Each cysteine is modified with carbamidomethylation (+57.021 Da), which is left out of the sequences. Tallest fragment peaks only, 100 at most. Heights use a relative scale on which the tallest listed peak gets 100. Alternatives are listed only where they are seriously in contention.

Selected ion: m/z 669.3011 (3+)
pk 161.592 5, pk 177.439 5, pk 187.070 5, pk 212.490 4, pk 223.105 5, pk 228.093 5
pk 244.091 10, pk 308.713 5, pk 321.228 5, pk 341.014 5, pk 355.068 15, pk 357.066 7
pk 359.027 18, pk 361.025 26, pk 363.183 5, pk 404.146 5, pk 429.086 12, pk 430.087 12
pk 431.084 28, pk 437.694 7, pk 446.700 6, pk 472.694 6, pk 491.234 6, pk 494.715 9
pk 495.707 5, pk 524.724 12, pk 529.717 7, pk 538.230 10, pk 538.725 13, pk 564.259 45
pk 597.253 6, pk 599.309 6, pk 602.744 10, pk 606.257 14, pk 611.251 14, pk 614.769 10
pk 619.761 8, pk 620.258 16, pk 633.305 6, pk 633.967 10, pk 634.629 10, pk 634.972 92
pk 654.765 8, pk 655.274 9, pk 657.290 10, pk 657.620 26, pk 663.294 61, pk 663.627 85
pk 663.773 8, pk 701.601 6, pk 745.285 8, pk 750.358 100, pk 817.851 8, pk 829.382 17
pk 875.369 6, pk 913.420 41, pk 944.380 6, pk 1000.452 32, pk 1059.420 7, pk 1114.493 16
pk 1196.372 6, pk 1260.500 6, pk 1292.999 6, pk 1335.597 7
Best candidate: QDKHYGYNSYSVSNSEK
Reliability: 99%
Modifications: none | Error: +0.1 ppm | Share of listed intensity explained: 51% | Backbone bonds with an ion: 8 of 16 | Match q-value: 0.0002 | From protein: Cathepsin B (CTSB, P07858) | Position in protein: 221-237 | Taxon: Homo sapiens | Residues the ladder does not order: Q1-D2, H4-Y7, S11-V12, S13-N14, S15-K17
Ions assigned:
  244.091 b2
  363.183 y3
  437.694 b7-H2O^2
  446.700 b7^2
  491.234 b4-H2O
  494.715 b8-H2O^2
  538.230 b9-H2O^2
  538.725 b9-NH3^2
  564.259 y5
  619.761 b10-H2O^2
  620.258 b10-NH3^2
  655.274 b5-NH3
  663.294 p-H2O^3
  663.627 p-NH3^3
  663.773 b11-NH3^2
  750.358 y7
  817.851 y14^2
  875.369 b7-NH3
  913.420 y8
  1000.452 y9
  1114.493 y10

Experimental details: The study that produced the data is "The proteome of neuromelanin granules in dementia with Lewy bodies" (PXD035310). The material is from Homo sapiens. The peptides come from proteins digested with trypsin. Precursors were fragmented using HCD; instrument: Orbitrap Fusion Lumos.